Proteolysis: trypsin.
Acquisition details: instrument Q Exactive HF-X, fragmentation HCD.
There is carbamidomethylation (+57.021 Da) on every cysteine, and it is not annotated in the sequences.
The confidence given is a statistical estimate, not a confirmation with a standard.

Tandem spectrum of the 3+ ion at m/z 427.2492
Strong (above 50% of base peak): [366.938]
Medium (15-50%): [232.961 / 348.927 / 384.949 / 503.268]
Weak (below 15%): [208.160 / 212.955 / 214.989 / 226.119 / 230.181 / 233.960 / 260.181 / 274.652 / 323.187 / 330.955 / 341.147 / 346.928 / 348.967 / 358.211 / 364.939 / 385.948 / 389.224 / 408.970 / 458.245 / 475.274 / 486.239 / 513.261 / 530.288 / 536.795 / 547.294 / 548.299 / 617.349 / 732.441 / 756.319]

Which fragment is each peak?
y2 at 208.160; y3 at 323.187; y5 at 548.299; y5^2+ at 274.652; b2 at 260.181; b3 at 389.224; b4 at 503.268; b6 at 732.441; b9^2+ at 536.795; y5-H2O at 530.288; b4-NH3 at 486.239; b6-NH3^2+ at 358.211; a4 at 475.274

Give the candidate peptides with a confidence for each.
{"R[Label:13C(6)]PENPK[Label:2H(4)]PQDGK[Label:2H(4)]": 0.99}

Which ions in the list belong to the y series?
y2, y3 and y5.

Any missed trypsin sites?
The peptide contains none.

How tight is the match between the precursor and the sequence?
The m/z should be 427.2482 in theory, so the error is +2.4 ppm.